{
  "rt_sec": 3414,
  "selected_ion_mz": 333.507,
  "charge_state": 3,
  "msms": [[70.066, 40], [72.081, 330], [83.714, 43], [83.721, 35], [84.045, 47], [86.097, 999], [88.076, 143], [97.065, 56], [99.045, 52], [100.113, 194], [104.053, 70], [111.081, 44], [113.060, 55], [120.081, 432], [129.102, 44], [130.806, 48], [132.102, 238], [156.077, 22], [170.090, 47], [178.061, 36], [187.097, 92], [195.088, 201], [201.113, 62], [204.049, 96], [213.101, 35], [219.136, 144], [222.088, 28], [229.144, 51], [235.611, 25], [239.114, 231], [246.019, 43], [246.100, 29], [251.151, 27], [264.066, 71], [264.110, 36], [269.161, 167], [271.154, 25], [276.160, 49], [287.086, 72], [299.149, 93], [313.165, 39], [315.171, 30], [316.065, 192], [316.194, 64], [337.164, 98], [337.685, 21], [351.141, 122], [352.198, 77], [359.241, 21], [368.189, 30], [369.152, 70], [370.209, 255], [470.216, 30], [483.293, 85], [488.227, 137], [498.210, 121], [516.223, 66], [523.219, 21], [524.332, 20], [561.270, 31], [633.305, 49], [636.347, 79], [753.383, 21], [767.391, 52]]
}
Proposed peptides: {"GHSSFITHL": "99%"}
Mods: none
Theoretical neutral mass: 997.4981 Da
Share of listed intensity explained: 52%
Bond coverage: 6 of 8
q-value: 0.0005
Identified fragments: 132.102 y1, 269.161 y2, 370.209 y3, 483.293 y4, 195.088 b2, 369.152 b4, 516.223 b5, 251.151 y2-18, 352.198 y3-18, 264.110 b3-18, 351.141 b4-18, 498.210 b5-18, 488.227 a5, 239.114 int(TH), 86.097 imm. L/I, 120.081 imm. F

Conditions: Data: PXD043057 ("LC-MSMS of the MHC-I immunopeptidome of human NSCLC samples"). The analysed material came from Homo sapiens. The sample: material: lung tumor tissue; clinical group: non-small cell lung carcinoma; extract: MHC class I immunoprecipitation (W6/32), eluted peptides. The peptides went into the measurement without being digested by a protease. The instrument was orbitrap.